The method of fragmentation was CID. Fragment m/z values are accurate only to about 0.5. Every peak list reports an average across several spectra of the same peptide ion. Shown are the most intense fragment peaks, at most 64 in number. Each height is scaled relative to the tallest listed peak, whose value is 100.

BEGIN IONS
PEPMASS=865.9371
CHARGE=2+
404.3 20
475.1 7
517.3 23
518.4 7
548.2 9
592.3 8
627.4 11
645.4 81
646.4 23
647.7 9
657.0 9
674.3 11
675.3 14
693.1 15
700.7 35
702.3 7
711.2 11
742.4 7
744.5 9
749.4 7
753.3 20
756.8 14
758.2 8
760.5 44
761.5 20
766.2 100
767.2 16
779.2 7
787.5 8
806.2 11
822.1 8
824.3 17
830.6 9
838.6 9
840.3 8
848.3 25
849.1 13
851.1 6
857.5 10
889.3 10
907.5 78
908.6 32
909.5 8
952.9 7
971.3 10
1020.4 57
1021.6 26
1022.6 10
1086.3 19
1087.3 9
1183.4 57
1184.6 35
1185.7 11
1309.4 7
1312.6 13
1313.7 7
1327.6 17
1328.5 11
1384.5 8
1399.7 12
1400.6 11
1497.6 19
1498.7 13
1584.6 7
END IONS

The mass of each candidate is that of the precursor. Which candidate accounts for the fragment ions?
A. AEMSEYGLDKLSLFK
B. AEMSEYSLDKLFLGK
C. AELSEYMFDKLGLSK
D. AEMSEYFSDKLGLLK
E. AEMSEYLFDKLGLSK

Option E, AEMSEYLFDKLGLSK.

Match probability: 99%
Fragment assignments:
ion	m/z
y_4	404.3
y_5	517.3
y_5 isotope	518.4
b_5	548.2
y_10²⁺	592.3
y_6-H2O	627.4
y_6	645.4
y_6 isotope	646.4
y_11²⁺	657.0
b_6-H2O or b_12²⁺	693.1
y_12²⁺	700.7
b_6	711.2
y_7-H2O	742.4
b_13²⁺	749.4
y_7	760.5
y_7 isotope	761.5
y_13²⁺	766.2
b_7-H2O	806.2
b_7	824.3
y_14²⁺	830.6
y_8	907.5
y_8 isotope	908.6
b_8	971.3
y_9	1020.4
y_9 isotope	1021.6
b_9	1086.3
b_9 isotope	1087.3
y_10	1183.4
y_10 isotope	1184.6
b_11-H2O	1309.4
y_11	1312.6
y_11 isotope	1313.7
b_11	1327.6
b_11 isotope	1328.5
b_12	1384.5
y_12	1399.7
y_12 isotope	1400.6
b_13	1497.6
b_13 isotope	1498.7
b_14	1584.6